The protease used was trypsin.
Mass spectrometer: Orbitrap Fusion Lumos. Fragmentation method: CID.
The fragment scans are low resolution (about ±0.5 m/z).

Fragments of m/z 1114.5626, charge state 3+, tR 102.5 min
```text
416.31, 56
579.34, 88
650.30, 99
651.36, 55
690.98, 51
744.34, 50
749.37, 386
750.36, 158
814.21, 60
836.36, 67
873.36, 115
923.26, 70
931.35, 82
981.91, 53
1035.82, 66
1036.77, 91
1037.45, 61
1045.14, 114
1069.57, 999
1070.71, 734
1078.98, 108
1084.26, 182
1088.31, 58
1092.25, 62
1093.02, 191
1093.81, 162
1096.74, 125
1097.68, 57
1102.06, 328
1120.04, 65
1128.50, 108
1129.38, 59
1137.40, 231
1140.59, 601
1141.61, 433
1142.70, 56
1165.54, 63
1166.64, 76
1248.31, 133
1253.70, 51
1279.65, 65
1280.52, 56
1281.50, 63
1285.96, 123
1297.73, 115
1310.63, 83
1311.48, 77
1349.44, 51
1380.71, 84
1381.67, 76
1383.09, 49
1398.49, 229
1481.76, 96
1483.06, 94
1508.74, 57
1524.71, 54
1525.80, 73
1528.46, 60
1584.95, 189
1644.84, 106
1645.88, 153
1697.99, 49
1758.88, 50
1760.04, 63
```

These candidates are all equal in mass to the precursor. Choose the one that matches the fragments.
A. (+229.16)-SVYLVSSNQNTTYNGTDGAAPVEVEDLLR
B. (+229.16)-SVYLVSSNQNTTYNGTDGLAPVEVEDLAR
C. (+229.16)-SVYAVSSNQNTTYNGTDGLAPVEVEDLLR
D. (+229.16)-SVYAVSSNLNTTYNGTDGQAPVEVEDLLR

The answer is C.

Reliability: 99%
Interpreted peaks: 416.31 = b2 | 579.34 = b3 | 650.30 = b4 | 651.36 = b4 13C | 744.34 = y6 | 749.37 = b5 | 750.36 = b5 13C | 836.36 = b6 | 873.36 = y7 | 931.35 = y17 2+ | 1037.45 = b8 | 1045.14 = b18 2+ | 1069.57 = y9 | 1070.71 = y9 13C | 1093.02 = b19-H2O 2+ or b19-NH3 2+ | 1128.50 = b20-H2O 2+ or b20-NH3 2+ | 1137.40 = b20 2+ | 1140.59 = y10 | 1141.61 = y10 13C | 1165.54 = b9 | 1279.65 = b10 | 1280.52 = b10 13C | 1310.63 = y12 | 1311.48 = y12 13C | 1380.71 = b11 | 1381.67 = b11 13C | 1481.76 = b12 | 1508.74 = y14-H2O | 1644.84 = b13 | 1758.88 = b14 | 1760.04 = b14 13C